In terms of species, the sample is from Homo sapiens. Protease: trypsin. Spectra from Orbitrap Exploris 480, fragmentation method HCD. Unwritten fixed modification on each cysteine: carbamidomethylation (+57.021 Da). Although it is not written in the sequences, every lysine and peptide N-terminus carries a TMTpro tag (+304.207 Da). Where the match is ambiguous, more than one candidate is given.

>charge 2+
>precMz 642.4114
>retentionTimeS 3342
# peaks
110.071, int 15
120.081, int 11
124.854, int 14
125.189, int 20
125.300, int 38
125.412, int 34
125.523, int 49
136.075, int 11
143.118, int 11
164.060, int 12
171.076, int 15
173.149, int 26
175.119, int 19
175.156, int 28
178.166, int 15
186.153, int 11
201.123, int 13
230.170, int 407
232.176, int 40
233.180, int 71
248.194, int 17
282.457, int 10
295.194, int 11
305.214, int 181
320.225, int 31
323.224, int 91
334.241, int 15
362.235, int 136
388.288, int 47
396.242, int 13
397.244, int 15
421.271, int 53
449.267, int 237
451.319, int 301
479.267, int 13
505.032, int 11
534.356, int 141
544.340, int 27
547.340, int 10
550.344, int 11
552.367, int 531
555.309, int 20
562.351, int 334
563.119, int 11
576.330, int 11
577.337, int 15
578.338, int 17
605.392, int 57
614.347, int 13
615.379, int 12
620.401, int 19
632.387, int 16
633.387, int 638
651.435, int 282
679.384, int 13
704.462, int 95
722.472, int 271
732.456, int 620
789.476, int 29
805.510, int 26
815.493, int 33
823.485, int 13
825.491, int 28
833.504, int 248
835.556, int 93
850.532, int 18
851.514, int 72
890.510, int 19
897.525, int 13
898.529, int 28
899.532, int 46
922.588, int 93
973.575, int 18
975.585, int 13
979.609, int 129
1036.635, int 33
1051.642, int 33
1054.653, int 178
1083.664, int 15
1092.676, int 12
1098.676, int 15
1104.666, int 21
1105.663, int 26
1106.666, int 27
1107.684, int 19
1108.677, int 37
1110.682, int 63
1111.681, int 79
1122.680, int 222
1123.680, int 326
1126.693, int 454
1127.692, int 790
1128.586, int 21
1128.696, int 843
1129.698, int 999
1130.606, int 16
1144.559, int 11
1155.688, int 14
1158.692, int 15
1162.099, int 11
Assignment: GSLAISK, probability 90%
Calculated monoisotopic mass: 1282.8106 Da
Intensity explained: 31%
Bond coverage: 5 of 6
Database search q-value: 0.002
Protein match: Isoform 2 of Tetratricopeptide repeat protein 16 (TTC16, Q8NEE8-2)
Position in protein: 210-216
Species: Homo sapiens
Neutral mass: 1282.808 Da
Residues whose order the peaks leave open: I5-S6
Peaks accounted for: whole tag at 305.214, a1 at 334.241, b1 at 362.235, a2 at 421.271, b2 at 449.267, y1 at 451.319, a3 at 534.356, b3-H2O at 544.340, b3 at 562.351, a4 at 605.392, b4-H2O at 615.379, b4 at 633.387, y3 at 651.435, y4-H2O at 704.462, y4 at 722.472, a6 at 805.510, b6-H2O at 815.493, b6 at 833.504, y5 at 835.556, y6 at 922.588